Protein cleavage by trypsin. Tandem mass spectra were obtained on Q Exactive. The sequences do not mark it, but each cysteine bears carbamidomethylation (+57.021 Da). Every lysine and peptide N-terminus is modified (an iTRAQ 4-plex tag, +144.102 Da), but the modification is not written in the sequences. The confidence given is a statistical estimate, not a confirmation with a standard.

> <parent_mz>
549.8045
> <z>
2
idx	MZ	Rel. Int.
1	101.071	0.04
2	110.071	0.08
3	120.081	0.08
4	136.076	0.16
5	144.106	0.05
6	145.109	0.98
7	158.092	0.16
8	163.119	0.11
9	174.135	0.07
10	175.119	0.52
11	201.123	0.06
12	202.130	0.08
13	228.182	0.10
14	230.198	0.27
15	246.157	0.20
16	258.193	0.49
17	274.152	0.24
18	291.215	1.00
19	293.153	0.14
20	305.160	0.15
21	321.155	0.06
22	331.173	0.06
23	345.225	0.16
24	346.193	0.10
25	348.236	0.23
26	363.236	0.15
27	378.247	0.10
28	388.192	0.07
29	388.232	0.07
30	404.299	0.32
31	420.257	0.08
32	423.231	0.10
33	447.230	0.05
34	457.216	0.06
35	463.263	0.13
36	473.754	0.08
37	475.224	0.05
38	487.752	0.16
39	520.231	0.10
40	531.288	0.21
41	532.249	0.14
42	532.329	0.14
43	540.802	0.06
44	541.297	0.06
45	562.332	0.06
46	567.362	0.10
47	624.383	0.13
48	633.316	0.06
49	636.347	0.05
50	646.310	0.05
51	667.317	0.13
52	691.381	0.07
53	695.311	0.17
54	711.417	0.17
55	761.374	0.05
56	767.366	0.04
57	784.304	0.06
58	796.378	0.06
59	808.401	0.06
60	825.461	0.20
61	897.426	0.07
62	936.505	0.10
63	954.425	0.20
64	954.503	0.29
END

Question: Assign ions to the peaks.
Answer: {"291.22": "y1", "404.30": "y2", "567.36": "y3", "624.38": "y4", "711.42": "y5", "825.46": "y6", "274.15": "b1", "388.19": "b2", "475.22": "b3", "532.25": "b4", "695.31": "b5", "808.40": "b6", "457.22": "b3-H2O", "246.16": "a1", "447.23": "a3", "667.32": "a5", "540.80": "parent-H2O^2", "541.30": "parent-NH3^2", "136.08": "imm(Y)", "145.11": "whole tag"}

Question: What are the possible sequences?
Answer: ENSGYLK (prob. 99%)

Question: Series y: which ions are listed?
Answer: y1, y2, y3, y4, y5 and y6.

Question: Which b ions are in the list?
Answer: b1, b2, b3, b4, b5 and b6.

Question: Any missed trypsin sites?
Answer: Missed sites: 0.